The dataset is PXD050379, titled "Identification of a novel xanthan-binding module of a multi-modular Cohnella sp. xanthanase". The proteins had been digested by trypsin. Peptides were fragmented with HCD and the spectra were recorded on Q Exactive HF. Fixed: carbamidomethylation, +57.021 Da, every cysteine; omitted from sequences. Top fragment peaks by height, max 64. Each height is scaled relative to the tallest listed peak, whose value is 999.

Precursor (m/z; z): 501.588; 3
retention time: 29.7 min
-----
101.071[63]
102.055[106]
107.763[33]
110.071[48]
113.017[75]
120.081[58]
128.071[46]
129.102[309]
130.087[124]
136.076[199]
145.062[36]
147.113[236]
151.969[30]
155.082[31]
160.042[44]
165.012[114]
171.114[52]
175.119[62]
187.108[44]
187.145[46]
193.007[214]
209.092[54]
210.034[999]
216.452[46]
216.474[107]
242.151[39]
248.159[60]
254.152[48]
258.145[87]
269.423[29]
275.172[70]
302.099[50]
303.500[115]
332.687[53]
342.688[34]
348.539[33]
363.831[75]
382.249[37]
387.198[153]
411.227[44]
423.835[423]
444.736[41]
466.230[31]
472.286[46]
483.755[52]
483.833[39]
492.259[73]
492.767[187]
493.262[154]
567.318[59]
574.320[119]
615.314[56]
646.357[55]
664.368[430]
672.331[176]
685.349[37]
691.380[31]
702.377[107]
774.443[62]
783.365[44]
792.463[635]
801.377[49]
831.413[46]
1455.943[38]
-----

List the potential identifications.
RETLN[Deamidated]GEQDAIQK (prob. 98%)

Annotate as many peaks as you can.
{"immonium Q": 101.071, "immonium E": 102.055, "y1-H2O": 129.102, "y1-NH3": 130.087, "y1": 147.113, "y2-NH3": 258.145, "y2": 275.172, "y6-H2O(2+)": 342.688, "b3": 387.198, "y5": 574.320, "b5": 615.314, "b6": 672.331, "y6-NH3": 685.349, "y6": 702.377, "b7-H2O": 783.365, "b7": 801.377, "y7": 831.413}